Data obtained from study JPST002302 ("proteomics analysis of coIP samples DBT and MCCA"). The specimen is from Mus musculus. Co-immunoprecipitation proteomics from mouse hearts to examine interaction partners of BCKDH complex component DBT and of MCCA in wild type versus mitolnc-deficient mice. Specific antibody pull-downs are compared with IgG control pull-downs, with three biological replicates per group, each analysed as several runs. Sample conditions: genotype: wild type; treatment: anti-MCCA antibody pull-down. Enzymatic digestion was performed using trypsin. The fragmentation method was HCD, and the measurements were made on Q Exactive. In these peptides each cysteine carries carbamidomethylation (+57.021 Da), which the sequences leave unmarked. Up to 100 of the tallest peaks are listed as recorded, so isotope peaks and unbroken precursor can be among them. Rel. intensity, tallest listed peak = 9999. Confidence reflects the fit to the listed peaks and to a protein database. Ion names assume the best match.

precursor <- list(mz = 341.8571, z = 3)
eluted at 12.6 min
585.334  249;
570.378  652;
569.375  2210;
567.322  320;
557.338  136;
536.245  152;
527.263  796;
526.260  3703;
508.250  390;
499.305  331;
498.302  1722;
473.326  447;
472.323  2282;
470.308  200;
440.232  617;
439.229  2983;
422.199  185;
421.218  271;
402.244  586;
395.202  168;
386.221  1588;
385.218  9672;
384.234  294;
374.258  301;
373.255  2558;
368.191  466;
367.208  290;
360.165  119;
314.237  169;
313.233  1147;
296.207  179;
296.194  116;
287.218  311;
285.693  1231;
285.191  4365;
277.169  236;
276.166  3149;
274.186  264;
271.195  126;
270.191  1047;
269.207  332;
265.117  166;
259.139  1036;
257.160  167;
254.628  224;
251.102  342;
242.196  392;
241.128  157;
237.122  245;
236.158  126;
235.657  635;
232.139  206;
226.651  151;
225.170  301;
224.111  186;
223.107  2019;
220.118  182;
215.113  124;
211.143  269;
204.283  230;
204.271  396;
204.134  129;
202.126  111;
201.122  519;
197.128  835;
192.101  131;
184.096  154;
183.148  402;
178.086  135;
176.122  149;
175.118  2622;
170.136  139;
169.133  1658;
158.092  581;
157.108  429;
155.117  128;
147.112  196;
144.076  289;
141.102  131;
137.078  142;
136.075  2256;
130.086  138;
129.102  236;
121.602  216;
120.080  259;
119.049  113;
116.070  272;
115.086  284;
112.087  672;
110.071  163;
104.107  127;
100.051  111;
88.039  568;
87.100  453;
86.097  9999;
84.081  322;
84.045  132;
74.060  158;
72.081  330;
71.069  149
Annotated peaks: 175.118 [y1]; 276.166 [y2]; 439.229 [y3]; 220.118 [y3++]; 526.260 [y4]; 270.191 [b2]; 385.218 [b3]; 498.302 [b4]; 585.334 [b5]; 157.108 [y1-H2O]; 158.092 [y1-NH3]; 259.139 [y2-NH3]; 421.218 [y3-H2O]; 422.199 [y3-NH3]; 508.250 [y4-H2O]; 254.628 [y4-H2O++]; 367.208 [b3-H2O]; 368.191 [b3-NH3]; 567.322 [b5-H2O]; 242.196 [a2]; 470.308 [a4]; 557.338 [a5]; 201.122 [internal-IS]; 223.107 [internal-SY-CO]; 237.122 [internal-YT-CO]; 251.102 [internal-SY]; 265.117 [internal-YT]; 74.060 [immonium T]; 86.097 [immonium L/I]; 112.087 [immonium R-NH3]; 136.075 [immonium Y]; 87.100 [immonium L/I 13C]; 137.078 [immonium Y 13C]; 176.122 [y1 13C]; 202.126 [internal-IS 13C]; 224.111 [internal-SY-CO 13C]; 271.195 [b2 13C]; 277.169 [y2 13C]; 386.221 [b3 13C]; 440.232 [y3 13C]; 499.305 [b4 13C]; 527.263 [y4 13C]
Suggested sequence: RLN(deam)ISYTR 99%
PTMs: deamidation on N3; Theoretical neutral mass: 1022.5509 Da; Error: -1.4 ppm; Bond coverage: 6 of 7; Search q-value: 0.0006; Measured neutral mass: 1022.549 Da